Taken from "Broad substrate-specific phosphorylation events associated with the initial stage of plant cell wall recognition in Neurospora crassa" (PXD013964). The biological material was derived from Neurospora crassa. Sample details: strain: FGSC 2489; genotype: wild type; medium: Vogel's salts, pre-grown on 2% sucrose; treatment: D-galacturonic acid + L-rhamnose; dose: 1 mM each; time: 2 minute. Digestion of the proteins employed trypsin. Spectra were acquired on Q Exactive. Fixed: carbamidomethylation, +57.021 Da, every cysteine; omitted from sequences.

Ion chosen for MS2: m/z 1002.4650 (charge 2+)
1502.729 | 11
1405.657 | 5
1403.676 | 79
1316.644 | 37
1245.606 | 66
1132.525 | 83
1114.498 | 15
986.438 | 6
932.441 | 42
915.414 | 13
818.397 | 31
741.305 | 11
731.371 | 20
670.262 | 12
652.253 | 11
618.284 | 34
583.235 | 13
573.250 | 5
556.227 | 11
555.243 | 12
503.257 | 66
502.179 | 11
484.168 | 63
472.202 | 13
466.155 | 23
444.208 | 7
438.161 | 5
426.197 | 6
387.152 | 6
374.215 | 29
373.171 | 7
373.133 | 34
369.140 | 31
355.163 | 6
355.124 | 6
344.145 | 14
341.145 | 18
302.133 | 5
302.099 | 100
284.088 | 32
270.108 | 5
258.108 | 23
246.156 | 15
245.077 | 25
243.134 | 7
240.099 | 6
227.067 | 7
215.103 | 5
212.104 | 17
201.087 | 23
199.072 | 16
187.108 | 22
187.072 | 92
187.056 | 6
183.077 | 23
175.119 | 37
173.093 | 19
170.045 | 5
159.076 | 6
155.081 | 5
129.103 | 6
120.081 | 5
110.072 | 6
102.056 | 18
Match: EAGEDVSALEANSLDEQAR
Conf.: confident
Other contenders: none close
Error: +3.7 ppm
Bond coverage: 16 of 18
Source protein: arginine--tRNA ligase (NCU08195, Q7S3P2)
Protein positions: 353-371
Taxon: Neurospora crassa
Order not fixed by the main ion series: E1-A2, E10-A11
Peak annotations:
1502.729 | 11 (?)
1405.657 | 5 (?)
1403.676 | 79 (y13)
1316.644 | 37 (y12)
1245.606 | 66 (y11)
1132.525 | 83 (y10)
1114.498 | 15 (?)
986.438 | 6 (?)
932.441 | 42 (y8)
915.414 | 13 (y8-NH3)
818.397 | 31 (y7)
741.305 | 11 (b8-H2O)
731.371 | 20 (y6)
670.262 | 12 (b7-H2O)
652.253 | 11 (?)
618.284 | 34 (y5)
583.235 | 13 (b6-H2O)
573.250 | 5 (?)
556.227 | 11 (?)
555.243 | 12 (?)
503.257 | 66 (y4)
502.179 | 11 (b5)
484.168 | 63 (b5-H2O)
472.202 | 13 (?)
466.155 | 23 (?)
444.208 | 7 (?)
438.161 | 5 (?)
426.197 | 6 (?)
387.152 | 6 (b4)
374.215 | 29 (y3)
373.171 | 7 (int. DVSA)
373.133 | 34 (int. DEQ)
369.140 | 31 (b4-H2O)
355.163 | 6 (?)
355.124 | 6 (int. DEQ-H2O)
344.145 | 14 (int. EDV)
341.145 | 18 (?)
302.133 | 5 (int. DVS)
302.099 | 100 (int. GED)
284.088 | 32 (int. GED-H2O)
270.108 | 5 (?)
258.108 | 23 (b3)
246.156 | 15 (y2)
245.077 | 25 (int. ED)
243.134 | 7 (int. LE)
240.099 | 6 (b3-H2O)
227.067 | 7 (int. ED-H2O)
215.103 | 5 (int. DV)
212.104 | 17 (?)
201.087 | 23 (b2)
199.072 | 16 (?)
187.108 | 22 (int. VS)
187.072 | 92 (int. GE)
187.056 | 6 (?)
183.077 | 23 (b2-H2O)
175.119 | 37 (y1)
173.093 | 19 (a2)
170.045 | 5 (?)
159.076 | 6 (int. SA)
155.081 | 5 (?)
129.103 | 6 (?)
120.081 | 5 (?)
110.072 | 6 (?)
102.056 | 18 (a1)